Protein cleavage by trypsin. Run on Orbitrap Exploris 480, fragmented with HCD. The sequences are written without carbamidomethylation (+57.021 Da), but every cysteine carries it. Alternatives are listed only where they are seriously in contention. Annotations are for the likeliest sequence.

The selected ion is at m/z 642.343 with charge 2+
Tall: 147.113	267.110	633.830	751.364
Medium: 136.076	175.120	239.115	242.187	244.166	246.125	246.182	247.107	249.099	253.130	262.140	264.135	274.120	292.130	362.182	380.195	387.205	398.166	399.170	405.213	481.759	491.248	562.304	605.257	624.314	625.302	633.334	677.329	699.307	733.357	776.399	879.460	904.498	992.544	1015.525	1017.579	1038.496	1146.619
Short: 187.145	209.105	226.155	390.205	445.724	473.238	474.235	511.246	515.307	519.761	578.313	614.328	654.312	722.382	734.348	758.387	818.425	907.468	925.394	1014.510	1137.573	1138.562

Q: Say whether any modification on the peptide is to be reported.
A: No modifications to list.

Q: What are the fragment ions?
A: 147.113: y1 +K, 246.182: y2 +V, 562.304: y5 +GQM, 677.329: y6 +D, 776.399: y7 +V, 904.498: y8 +K, 1017.579: y9 +I, 1146.619: y10 +E, 267.110: b2 +HE, 380.195: b3 +I, 722.382: b6 +KVD, 390.205: b7 2+ +G, 907.468: b8 +Q, 1038.496: b9 +M, 519.761: b9 2+, 1137.573: b10 +V, 758.387: y7-H2O, 249.099: b2-H2O, 362.182: b3-H2O, 445.724: b8-NH3 2+, 511.246: b9-NH3 2+, 239.115: a2, 633.334: p-H2O 2+, 633.830: p-NH3 2+, 242.187: int. IK

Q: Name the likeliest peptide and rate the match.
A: HEIKVDGQMVK [99%]
Probably mixed in: QYLKPYTQDK, 2+, precursor 642.34. Ions: 262.140: y2, 292.130: b2, 405.213: b3, 491.248: y4, 654.312: y5, 751.364: y6, 879.460: y7, 992.544: y8